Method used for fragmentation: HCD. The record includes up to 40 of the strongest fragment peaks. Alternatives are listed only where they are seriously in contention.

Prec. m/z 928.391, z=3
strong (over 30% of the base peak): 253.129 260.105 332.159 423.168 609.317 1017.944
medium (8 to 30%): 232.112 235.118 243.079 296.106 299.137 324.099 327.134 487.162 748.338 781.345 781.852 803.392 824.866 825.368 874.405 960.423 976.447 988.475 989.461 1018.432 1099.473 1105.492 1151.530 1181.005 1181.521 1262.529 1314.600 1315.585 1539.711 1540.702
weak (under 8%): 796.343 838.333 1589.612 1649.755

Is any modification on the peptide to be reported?
Yes - carbamidomethylation on C2.

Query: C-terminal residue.
Histidine, i.e. H.

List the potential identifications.
#1 VC[+57.0215]YYYDGDVGNYYYGQGHPMKPH	99%

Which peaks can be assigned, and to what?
{"232.11": "a2", "235.12": "y2-H2O", "253.13": "y2", "260.11": "b2", "296.11": "internal C[+57.0215]Y-CO", "299.14": "internal YY-CO", "324.10": "internal C[+57.0215]Y", "327.13": "internal YY", "423.17": "b3", "487.16": "internal C[+57.0215]YY", "609.32": "y5", "803.39": "y7", "824.87": "y14²⁺", "825.37": "y14²⁺+i", "874.41": "y15²⁺", "960.42": "y17²⁺", "988.48": "y9", "1017.94": "y18²⁺", "1099.47": "y19²⁺", "1151.53": "y10", "1181.01": "y20²⁺", "1262.53": "y21²⁺", "1314.60": "y11"}

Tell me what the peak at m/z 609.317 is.
That peak, m/z 609.317, is y5: the last 5 residues (PMKPH), charge 1+.

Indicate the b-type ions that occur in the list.
b2 and b3.